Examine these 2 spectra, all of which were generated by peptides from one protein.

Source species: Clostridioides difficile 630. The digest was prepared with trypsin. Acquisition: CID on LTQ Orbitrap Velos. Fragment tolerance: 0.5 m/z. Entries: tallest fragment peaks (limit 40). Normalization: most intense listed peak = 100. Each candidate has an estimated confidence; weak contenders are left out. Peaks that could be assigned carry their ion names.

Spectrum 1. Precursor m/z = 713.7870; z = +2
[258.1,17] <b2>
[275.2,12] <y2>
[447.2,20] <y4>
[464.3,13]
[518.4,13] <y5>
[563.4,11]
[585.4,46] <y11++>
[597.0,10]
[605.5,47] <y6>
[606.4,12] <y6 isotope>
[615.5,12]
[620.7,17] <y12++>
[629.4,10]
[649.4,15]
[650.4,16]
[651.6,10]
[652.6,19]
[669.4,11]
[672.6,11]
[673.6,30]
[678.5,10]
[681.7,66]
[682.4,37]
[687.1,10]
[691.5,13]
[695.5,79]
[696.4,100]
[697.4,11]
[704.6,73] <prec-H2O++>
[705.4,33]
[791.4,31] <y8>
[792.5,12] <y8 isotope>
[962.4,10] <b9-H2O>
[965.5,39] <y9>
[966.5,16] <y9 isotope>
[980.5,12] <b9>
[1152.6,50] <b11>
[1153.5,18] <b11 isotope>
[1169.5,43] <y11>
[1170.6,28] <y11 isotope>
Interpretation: WAGM[Oxidation]C[Propionamide]GESAGDQK 99%

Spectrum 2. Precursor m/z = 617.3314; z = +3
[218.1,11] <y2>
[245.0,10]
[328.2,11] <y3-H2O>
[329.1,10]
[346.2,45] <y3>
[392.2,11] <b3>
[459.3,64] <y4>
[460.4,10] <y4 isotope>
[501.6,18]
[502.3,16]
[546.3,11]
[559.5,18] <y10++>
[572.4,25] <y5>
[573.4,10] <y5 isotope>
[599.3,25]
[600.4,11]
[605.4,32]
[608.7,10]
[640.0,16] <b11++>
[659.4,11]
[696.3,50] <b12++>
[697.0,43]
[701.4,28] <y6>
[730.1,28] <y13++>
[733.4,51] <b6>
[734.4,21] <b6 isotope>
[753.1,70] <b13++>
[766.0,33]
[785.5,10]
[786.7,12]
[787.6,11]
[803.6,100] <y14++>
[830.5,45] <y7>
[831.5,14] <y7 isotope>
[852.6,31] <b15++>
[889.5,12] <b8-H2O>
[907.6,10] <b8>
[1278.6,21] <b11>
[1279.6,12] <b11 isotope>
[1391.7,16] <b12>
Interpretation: IMFPMISSLEELLQAK 99%

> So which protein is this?
Phosphoenolpyruvate-protein phosphotransferase (ptsI, Q183J1).

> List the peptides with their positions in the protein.
IMFPMISSLEELLQAK (387-402), WAGMCGESAGDQK (497-509).

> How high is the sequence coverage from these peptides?
Of 570 residues, they cover 29 (5%).